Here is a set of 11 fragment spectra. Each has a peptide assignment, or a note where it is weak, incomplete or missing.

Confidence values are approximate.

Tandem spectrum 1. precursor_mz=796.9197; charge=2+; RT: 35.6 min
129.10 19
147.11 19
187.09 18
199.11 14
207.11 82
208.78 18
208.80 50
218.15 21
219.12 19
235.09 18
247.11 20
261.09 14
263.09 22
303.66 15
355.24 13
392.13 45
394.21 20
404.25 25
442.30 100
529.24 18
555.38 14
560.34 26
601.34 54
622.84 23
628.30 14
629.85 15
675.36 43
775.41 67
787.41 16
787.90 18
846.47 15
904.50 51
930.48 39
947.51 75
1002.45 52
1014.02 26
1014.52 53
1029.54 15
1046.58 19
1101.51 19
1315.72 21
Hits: unknown

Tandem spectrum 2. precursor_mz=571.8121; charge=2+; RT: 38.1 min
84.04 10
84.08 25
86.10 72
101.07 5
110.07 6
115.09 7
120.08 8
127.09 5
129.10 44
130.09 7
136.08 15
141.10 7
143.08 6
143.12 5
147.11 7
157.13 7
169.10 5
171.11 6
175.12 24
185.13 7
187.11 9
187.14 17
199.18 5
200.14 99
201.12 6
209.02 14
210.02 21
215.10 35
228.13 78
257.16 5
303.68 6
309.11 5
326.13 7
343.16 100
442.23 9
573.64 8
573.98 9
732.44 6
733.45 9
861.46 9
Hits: no peptide assigned

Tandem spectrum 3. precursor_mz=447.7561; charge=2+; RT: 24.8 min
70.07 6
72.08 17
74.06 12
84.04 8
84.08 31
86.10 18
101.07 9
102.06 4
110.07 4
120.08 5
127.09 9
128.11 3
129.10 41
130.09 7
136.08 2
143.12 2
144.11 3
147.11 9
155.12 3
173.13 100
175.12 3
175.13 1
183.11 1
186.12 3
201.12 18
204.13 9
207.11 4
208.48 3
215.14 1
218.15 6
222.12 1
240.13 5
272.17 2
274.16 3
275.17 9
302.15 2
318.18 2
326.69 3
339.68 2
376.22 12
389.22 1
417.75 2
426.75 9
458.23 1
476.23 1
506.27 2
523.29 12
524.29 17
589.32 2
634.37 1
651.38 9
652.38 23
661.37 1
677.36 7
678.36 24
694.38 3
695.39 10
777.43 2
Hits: none found

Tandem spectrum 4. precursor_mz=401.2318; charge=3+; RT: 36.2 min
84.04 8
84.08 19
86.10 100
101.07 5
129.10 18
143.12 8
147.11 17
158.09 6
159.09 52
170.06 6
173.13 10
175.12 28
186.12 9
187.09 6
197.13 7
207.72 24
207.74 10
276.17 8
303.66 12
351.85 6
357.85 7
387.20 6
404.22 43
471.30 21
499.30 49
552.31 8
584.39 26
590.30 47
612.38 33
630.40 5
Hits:
  ARVTALWQTR - strong
Explained intensity: 72%
Peak identities: 84.04 (imm(Q-NH3)), 86.10 (imm(L/I)), 101.07 (imm(Q)), 158.09 (y1-NH3), 159.09 (imm(W)), 175.12 (y1), 276.17 (y2), 387.20 (y3-NH3), 404.22 (y3), 471.30 (a5), 499.30 (b5), 584.39 (a6), 590.30 (y4), 612.38 (b6)

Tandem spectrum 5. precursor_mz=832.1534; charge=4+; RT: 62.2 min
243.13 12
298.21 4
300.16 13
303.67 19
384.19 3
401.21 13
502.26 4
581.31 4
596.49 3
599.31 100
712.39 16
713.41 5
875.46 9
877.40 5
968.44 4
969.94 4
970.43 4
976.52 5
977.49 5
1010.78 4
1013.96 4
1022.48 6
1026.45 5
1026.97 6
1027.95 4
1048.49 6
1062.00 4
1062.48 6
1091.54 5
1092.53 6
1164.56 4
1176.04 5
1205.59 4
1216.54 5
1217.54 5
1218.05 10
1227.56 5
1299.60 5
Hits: no peptide assigned

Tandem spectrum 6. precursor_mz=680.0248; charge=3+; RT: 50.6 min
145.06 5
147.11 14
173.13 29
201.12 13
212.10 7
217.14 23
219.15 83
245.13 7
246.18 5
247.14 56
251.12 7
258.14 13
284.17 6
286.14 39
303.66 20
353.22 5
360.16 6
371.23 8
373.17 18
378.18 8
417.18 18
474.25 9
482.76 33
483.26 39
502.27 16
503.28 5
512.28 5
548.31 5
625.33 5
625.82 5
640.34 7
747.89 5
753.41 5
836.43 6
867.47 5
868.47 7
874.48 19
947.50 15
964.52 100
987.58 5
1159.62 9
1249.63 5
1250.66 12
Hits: no peptide assigned

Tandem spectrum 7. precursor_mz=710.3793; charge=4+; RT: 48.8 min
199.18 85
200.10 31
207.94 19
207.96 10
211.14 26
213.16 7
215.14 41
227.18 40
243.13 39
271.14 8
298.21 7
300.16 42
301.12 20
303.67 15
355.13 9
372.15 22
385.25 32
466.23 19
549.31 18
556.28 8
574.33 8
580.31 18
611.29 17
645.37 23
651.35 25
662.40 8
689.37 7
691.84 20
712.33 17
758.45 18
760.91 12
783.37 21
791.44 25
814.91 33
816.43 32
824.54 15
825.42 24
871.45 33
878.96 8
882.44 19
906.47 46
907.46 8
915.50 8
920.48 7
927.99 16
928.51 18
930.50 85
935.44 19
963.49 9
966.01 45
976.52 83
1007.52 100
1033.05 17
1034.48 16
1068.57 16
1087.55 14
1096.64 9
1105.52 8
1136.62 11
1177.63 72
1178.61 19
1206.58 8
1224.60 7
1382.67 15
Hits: unassigned

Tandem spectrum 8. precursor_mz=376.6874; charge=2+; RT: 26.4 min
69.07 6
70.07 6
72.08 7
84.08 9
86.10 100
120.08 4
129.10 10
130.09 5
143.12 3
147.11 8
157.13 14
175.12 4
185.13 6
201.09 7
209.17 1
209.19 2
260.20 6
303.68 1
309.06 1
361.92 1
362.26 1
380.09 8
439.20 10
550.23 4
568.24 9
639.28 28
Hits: no confident match

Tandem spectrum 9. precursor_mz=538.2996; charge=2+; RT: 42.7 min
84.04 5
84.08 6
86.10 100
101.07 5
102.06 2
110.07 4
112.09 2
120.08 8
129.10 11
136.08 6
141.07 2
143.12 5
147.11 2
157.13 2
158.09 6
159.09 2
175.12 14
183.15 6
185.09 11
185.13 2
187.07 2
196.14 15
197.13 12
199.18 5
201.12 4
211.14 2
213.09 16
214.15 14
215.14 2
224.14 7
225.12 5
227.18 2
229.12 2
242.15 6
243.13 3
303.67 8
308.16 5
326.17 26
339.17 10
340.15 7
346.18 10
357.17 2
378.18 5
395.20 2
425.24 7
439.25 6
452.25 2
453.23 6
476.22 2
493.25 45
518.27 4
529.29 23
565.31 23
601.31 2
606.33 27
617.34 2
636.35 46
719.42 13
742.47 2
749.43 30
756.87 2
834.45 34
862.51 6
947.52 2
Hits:
  QLDLVFANR - strong
Explained intensity: 47%
Peak identities: 84.04 (imm(Q-NH3)), 86.10 (imm(L/I)), 101.07 (a1), 112.09 (imm(R-NH3)), 120.08 (imm(F)), 158.09 (y1-NH3), 175.12 (y1), 201.12 (int(LD-CO)), 214.15 (a2), 224.14 (b2-H2O), 225.12 (b2-NH3), 229.12 (int(LD)), 242.15 (b2), 303.67 (y5++), 339.17 (b3-H2O), 340.15 (b3-NH3), 357.17 (b3), 452.25 (b4-H2O), 453.23 (b4-NH3), 529.29 (parent-H2O++), 606.33 (y5), 719.42 (y6), 834.45 (y7), 947.52 (y8)

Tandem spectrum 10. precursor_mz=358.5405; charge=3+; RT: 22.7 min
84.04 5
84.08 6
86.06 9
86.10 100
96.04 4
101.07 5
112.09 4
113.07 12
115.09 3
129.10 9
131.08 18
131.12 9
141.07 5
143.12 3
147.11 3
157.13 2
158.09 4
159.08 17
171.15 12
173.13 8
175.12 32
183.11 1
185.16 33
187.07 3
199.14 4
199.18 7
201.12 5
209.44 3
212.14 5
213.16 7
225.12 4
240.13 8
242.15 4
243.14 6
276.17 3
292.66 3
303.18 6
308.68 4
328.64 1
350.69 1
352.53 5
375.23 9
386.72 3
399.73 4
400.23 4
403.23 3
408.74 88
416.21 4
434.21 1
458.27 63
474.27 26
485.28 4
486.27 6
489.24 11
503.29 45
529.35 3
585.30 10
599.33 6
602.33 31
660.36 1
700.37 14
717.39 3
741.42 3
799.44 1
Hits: unidentified

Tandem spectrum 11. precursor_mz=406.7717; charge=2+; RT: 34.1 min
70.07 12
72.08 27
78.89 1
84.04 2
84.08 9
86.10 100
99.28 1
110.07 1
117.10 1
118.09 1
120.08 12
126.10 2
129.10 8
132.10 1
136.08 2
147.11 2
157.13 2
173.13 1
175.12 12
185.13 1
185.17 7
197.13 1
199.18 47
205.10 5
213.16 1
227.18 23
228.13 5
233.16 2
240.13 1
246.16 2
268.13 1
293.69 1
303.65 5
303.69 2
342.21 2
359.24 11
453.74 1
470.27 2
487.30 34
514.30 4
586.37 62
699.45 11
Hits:
  LLVQLAR - strong
Explained intensity: 82%
Peak identities: 72.08 (imm(V)), 84.04 (imm(Q-NH3)), 86.10 (imm(L/I)), 157.13 (int(LA-CO)), 175.12 (y1), 185.13 (int(LA)), 185.17 (int(LV-CO)), 199.18 (a2), 213.16 (int(LV)), 227.18 (b2), 228.13 (int(VQ)), 246.16 (y2), 293.69 (y5++), 342.21 (y3-NH3), 359.24 (y3), 470.27 (y4-NH3), 487.30 (y4), 586.37 (y5), 699.45 (y6)

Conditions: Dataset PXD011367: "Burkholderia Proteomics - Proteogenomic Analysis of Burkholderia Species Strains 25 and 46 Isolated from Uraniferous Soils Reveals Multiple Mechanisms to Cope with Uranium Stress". The biological source of the sample is Burkholderia sp. H5.7(2011). Sample conditions: strain: SRS-46; genome: SAMN08567954; material: cells; treatment: uranyl nitrate; dose: 1000 µM uranium; time: 1 day; medium: 4 M medium with 0.04% yeast extract. Protease for the digest: trypsin. For these measurements the instrument was Q Exactive.